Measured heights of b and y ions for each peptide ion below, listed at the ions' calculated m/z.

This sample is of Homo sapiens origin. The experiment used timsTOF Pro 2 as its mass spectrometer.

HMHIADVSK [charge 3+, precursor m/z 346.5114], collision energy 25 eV
234.145[52%] <y2>
269.107[39%] <b2>
295.647[32%] <b5^2+>
316.684[25%] <y6^2+>
333.213[6%] <y3>
353.160[30%] <b6^2+>
402.695[28%] <b7^2+>
406.166[100%] <b3>
448.240[19%] <y4>
519.250[48%] <b4>
519.277[31%] <y5>
590.287[8%] <b5>
632.361[6%] <y6>
705.314[24%] <b6>
804.382[6%] <b7>

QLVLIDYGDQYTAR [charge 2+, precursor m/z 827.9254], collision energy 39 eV
242.150[51%] <b2>
246.156[68%] <y2>
341.218[100%] <b3>
347.204[23%] <y3>
454.302[59%] <b4>
510.267[23%] <y4>
567.386[68%] <b5>
638.326[31%] <y5>
682.413[43%] <b6>
753.353[27%] <y6>
810.374[67%] <y7>
973.437[36%] <y8>
1088.464[38%] <y9>
1201.548[48%] <y10>
1314.632[11%] <y11>

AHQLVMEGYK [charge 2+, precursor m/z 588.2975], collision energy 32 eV
209.103[26%] <b2>
310.176[51%] <y2>
337.162[100%] <b3>
367.198[95%] <y3>
450.246[12%] <b4>
496.240[53%] <y4>
549.314[28%] <b5>
627.281[58%] <y5>
680.355[41%] <b6>
726.349[31%] <y6>
809.397[31%] <b7>
839.433[65%] <y7>
866.419[28%] <b8>
967.492[55%] <y8>

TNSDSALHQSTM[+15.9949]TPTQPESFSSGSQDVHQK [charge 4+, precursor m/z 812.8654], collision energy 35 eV
493.239[95%] <y9^2+>
505.189[37%] <b5>
511.299[87%] <y4>
571.757[67%] <b11^2+>
626.326[47%] <y5>
653.805[100%] <y12^2+>
754.384[18%] <y6>
766.852[85%] <y14^2+>
826.369[17%] <b8>
985.470[33%] <y9>
1072.502[38%] <y10>
1219.570[17%] <y11>

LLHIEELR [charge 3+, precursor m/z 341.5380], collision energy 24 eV
288.203[85%] <y2>
364.234[65%] <b3>
398.719[87%] <y6^2+>
417.246[32%] <y3>
546.288[100%] <y4>
606.361[34%] <b5>
659.372[94%] <y5>
796.431[89%] <y6>

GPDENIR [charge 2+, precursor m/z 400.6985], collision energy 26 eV
270.108[21%] <b3>
288.203[31%] <y2>
399.151[29%] <b4>
402.246[39%] <y3>
513.194[17%] <b5>
531.289[75%] <y4>
626.278[13%] <b6>
646.315[100%] <y5>

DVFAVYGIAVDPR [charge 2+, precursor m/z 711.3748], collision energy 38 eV
215.103[39%] <b2>
272.172[100%] <y2>
362.171[42%] <b3>
387.199[10%] <y3>
433.208[40%] <b4>
486.267[6%] <y4>
532.277[11%] <b5>
557.304[16%] <y5>
670.388[3%] <y6>
695.340[7%] <b6>
727.410[34%] <y7>
890.473[23%] <y8>
989.541[12%] <y9>
1060.579[16%] <y10>

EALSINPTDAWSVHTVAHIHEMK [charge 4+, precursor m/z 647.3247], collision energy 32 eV
278.153[22%] <y2>
314.171[91%] <b3>
401.203[43%] <b4>
407.196[26%] <y3>
433.221[19%] <y7^2+>
514.287[8%] <b5>
533.279[36%] <y9^2+>
544.255[40%] <y4>
601.809[92%] <y10^2+>
628.330[16%] <b6>
651.343[82%] <y11^2+>
657.339[17%] <y5>
694.859[55%] <y12^2+>
787.898[19%] <y13^2+>
794.398[21%] <y6>
823.417[100%] <y14^2+>
865.435[47%] <y7>
880.930[39%] <y15^2+>
931.454[41%] <y16^2+>
941.457[9%] <b9>
964.503[11%] <y8>
979.981[43%] <y17^2+>
1037.002[33%] <y18^2+>
1065.551[33%] <y9>
1202.610[37%] <y10>
1301.678[11%] <y11>
1388.710[50%] <y12>

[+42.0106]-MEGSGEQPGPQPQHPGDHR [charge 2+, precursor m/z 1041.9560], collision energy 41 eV
312.178[100%] <y2>
360.122[98%] <b3>
427.205[100%] <y3>
447.154[81%] <b4>
581.279[100%] <y5>
943.449[28%] <y8>

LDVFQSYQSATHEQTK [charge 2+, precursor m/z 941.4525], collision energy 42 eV
248.160[66%] <y2>
328.187[78%] <b3>
475.255[84%] <b4>
505.262[75%] <y4>
603.314[19%] <b5>
642.321[100%] <y5>
690.346[38%] <b6>
743.368[34%] <y6>
814.405[80%] <y7>
901.437[61%] <y8>
1029.496[16%] <y9>
1139.537[16%] <b10>
1192.559[61%] <y10>
1279.591[55%] <y11>

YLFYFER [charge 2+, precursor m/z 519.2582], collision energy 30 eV
277.155[8%] <b2>
304.162[11%] <y2>
424.223[2%] <b3>
451.230[9%] <y3>
614.293[48%] <y4>
761.362[100%] <y5>
874.446[12%] <y6>

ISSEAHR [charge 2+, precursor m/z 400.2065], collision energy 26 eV
312.178[12%] <y2>
383.215[34%] <y3>
512.258[20%] <y4>
599.290[23%] <y5>
625.294[11%] <b6>
686.322[100%] <y6>

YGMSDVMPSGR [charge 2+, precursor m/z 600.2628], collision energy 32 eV
221.092[59%] <b2>
319.172[83%] <y3>
416.225[76%] <y4>
547.266[100%] <y5>
554.192[14%] <b5>
646.334[63%] <y6>
653.260[29%] <b6>
761.361[87%] <y7>
784.300[45%] <b7>
848.393[71%] <y8>
979.434[32%] <y9>
1036.455[29%] <y10>

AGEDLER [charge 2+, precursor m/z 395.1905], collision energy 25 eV
304.162[28%] <y2>
417.246[47%] <y3>
532.273[100%] <y4>
661.315[35%] <y5>
718.337[56%] <y6>